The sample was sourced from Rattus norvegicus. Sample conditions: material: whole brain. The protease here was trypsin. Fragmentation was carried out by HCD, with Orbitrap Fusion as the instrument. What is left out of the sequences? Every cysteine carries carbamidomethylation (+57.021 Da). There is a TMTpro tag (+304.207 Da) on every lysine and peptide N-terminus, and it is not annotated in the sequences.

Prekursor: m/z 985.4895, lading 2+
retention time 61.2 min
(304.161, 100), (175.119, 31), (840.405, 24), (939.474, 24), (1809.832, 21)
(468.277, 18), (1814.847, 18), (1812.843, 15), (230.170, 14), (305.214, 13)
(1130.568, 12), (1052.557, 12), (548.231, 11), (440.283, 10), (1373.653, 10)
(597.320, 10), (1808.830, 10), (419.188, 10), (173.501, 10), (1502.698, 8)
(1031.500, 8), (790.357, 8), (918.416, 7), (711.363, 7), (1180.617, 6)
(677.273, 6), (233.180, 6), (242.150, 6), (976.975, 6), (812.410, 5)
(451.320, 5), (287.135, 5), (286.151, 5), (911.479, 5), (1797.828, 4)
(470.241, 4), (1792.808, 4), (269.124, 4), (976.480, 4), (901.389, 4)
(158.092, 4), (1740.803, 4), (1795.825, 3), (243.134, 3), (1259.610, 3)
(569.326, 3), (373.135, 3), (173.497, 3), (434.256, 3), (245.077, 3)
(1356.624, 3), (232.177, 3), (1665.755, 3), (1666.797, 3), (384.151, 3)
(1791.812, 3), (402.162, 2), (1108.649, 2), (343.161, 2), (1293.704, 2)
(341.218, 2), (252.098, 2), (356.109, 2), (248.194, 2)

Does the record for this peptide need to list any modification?
No modifications to list.

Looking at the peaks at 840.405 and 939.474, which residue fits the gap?
Difference 99.069, in line with valine (V) (residue mass 99.068).

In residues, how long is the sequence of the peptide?
The peptide is 13 residues long.

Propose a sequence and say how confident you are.
YENEVLQLEEDER - very strong

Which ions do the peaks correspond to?
158.092 (y_1-17), 175.119 (y_1), 242.150 (int LQ), 243.134 (int LE), 245.077 (int ED), 286.151 (y_2-18), 287.135 (y_2-17), 304.161 (y_2), 305.214 (whole tag), 341.218 (int VLQ), 343.161 (int NEV), 373.135 (int ENE), 402.162 (y_3-17), 419.188 (y_3), 440.283 (a_1), 468.277 (b_1), 548.231 (y_4), 569.326 (a_2), 597.320 (b_2), 677.273 (y_5), 711.363 (b_3), 790.357 (y_6), 812.410 (a_4), 840.405 (b_4), 901.389 (y_7-17), 911.479 (a_5), 918.416 (y_7), 939.474 (b_5), 976.480 (parent-18^2), 976.975 (parent-17^2), 1031.500 (y_8), 1052.557 (b_6), 1130.568 (y_9), 1180.617 (b_7), 1259.610 (y_10), 1293.704 (b_8), 1356.624 (y_11-17), 1373.653 (y_11), 1502.698 (y_12)

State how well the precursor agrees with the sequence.
Referenced to the computed m/z of 985.4873, the error is +2.2 ppm.

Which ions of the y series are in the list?
y1, y2, y3, y4, y5, y6, y7, y8, y9, y10, y11 and y12.